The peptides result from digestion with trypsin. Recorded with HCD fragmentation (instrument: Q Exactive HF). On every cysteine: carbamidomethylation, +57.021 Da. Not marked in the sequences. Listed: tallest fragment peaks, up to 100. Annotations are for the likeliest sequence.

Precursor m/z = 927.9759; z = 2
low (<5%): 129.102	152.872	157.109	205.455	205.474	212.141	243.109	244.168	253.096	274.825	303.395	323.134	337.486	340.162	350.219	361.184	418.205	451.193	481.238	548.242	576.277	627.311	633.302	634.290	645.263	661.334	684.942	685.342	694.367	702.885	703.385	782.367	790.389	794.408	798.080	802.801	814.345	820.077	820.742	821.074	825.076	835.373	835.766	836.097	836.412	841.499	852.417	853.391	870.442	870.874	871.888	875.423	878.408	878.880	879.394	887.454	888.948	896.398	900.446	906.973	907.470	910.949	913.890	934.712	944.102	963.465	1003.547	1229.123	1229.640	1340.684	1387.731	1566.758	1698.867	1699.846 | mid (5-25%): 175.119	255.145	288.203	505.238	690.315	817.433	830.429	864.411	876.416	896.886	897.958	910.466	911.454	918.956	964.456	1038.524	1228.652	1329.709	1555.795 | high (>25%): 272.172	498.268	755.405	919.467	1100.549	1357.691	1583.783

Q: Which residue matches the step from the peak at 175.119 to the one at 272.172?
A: A residue mass of 97.053, that of proline (P), matches the observed gap of 97.053.

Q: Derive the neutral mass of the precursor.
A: Neutral mass = 2 × (m/z − 1.00728) = 1853.937 Da.

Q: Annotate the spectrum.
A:
m/z 175.119: y1
m/z 272.172: y2
m/z 498.268: y4
m/z 627.311: y5
m/z 755.405: y6
m/z 870.442: y7
m/z 1038.524: y9
m/z 702.885: y12 2+
m/z 323.134: b3
m/z 451.193: b4
m/z 548.242: b5
m/z 661.334: b6
m/z 817.433: b7
m/z 1100.549: b10
m/z 1228.652: b11
m/z 1357.691: b12
m/z 1583.783: b14
m/z 157.109: y1-H2O
m/z 255.145: y2-NH3
m/z 481.238: y4-NH3
m/z 852.417: y7-H2O
m/z 1387.731: y12-NH3
m/z 694.367: y12-NH3 2+
m/z 1566.758: b14-NH3
m/z 1555.795: a14
m/z 919.467: p-NH3 2+
m/z 243.109: internal-NQ
m/z 340.162: internal-PNQ
m/z 703.385: y12 2+ isotope

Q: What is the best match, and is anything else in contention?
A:
1. [Gln->pyro-Glu]-QPNQPLRPADKEPEPR (prob. 0.99)

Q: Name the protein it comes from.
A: RNA-binding protein 6 (RBM6, P78332), residues 590 to 605.

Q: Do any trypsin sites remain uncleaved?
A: Missed cleavages: 1; C-terminal to K11.

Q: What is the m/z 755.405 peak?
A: Peak at m/z 755.405, assigned y6: the last 6 residues (KEPEPR), charge 1+.